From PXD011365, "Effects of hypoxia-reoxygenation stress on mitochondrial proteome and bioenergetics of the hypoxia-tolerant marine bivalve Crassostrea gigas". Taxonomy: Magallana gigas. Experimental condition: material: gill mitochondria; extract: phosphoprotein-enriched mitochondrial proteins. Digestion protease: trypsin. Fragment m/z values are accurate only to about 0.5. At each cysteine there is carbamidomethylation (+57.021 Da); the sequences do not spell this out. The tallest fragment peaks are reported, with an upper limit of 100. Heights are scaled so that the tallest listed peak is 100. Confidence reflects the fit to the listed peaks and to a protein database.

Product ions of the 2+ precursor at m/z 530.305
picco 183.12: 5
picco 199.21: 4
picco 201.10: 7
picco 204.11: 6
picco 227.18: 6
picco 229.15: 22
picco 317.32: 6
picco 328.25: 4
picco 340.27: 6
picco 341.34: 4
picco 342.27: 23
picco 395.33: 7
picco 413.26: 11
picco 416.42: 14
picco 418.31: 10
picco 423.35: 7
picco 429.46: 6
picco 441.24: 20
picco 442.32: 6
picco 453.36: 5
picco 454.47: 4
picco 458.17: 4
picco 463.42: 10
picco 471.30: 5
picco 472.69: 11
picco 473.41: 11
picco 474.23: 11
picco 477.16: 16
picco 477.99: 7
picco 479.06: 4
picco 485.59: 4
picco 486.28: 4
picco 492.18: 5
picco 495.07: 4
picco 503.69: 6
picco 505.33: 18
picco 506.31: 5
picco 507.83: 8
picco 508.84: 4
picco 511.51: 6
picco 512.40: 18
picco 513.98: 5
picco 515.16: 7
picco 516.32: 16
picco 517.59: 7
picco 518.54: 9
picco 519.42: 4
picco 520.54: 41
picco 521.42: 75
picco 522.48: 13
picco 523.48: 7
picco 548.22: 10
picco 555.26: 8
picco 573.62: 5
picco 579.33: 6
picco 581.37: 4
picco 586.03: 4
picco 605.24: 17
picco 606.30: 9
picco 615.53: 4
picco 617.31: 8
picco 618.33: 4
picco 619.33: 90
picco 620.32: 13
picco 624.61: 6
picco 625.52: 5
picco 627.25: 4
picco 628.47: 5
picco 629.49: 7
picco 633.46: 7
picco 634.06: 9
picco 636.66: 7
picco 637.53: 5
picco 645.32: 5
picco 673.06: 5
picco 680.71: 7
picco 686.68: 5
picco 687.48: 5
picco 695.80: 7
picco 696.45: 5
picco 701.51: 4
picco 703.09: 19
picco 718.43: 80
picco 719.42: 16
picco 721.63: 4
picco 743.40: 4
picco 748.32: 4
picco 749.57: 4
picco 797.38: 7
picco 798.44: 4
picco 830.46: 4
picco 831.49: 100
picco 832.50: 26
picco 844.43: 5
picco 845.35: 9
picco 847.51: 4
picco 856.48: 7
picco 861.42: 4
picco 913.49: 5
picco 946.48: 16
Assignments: 204.11 [y2], 317.32 [y3], 418.31 [y4], 505.33 [y5], 619.33 [y6], 718.43 [y7], 831.49 [y8], 416.42 [y8(2+)], 946.48 [y9], 229.15 [b2], 342.27 [b3], 441.24 [b4], 555.26 [b5], 743.40 [b7], 856.48 [b8], 913.49 [b9], 423.35 [b4-H2O], 201.10 [a2], 413.26 [a4], 521.42 [precursor-H2O(2+)], 442.32 [b4 M+1], 506.31 [y5 M+1], 620.32 [y6 M+1], 719.42 [y7 M+1], 832.50 [y8 M+1]
Possible identities:
1. IDIVNSTLGK (prob. 0.99)
Explained intensity: 53% | Bonds covered: 9 of 9 | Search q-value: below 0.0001